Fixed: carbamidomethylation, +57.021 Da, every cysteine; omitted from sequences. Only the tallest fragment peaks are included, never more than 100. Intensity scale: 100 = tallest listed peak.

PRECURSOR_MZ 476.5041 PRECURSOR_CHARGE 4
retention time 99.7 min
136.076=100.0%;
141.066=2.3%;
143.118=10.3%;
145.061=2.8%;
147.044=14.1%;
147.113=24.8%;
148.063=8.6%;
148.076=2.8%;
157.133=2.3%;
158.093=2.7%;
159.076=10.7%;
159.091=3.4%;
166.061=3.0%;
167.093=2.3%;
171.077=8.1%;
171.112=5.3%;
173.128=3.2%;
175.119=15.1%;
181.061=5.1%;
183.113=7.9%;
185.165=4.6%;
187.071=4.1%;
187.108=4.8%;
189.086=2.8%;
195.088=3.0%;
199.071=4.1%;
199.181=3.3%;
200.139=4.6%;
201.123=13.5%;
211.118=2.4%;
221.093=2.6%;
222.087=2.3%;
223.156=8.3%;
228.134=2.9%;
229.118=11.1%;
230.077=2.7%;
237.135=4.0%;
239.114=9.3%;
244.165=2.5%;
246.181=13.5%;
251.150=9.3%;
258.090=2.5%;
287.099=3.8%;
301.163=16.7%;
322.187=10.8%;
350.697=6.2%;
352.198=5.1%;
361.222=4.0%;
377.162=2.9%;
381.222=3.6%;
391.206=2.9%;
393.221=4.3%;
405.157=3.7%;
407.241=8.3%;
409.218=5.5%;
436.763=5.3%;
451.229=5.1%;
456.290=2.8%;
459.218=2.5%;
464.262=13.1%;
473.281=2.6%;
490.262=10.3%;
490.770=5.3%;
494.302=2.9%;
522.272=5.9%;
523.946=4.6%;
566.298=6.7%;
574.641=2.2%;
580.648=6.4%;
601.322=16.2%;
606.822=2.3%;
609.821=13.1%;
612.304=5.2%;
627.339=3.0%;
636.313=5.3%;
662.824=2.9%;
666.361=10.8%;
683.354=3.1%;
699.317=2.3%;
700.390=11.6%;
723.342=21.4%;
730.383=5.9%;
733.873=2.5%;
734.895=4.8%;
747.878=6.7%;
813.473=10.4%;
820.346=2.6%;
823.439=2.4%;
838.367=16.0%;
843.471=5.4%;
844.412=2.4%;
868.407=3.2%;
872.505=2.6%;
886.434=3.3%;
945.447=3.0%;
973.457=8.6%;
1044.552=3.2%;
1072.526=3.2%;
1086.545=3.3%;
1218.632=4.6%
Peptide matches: {"YGLTHLSSGDLLRDEVK": 0.99}
Modified residues: none | Chemical formula: C83H135N23O28 | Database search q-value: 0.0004 | Source protein: Adenylate kinase isoenzyme 1 (F38B2.4, Q20140) | Measured neutral mass: 1901.987 Da
Annotated peaks: immonium Y (136.076); y1 (147.113); y2 (246.181); y11^2 (609.821); y12^2 (666.361); y13^3 (490.262); y10^2 (566.298); y16^3 (580.648); int. GLTH (409.218); y7^2 (436.763); int. LTH (352.198); y13^2 (734.895); y11 (1218.632); y14^3 (523.946); b2 (221.093)
Looks chimeric with: ESGDNILVHAFAR, charge 3, m/z 476.91; its peaks: y1 (175.119); y4 (464.262); y5 (601.322); y6 (700.390); y7 (813.473)

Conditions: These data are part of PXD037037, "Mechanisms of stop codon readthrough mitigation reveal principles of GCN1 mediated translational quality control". The study covers Caenorhabditis elegans and Homo sapiens. Protease: trypsin. The instrument in this experiment was Q Exactive HF; ions were fragmented by HCD.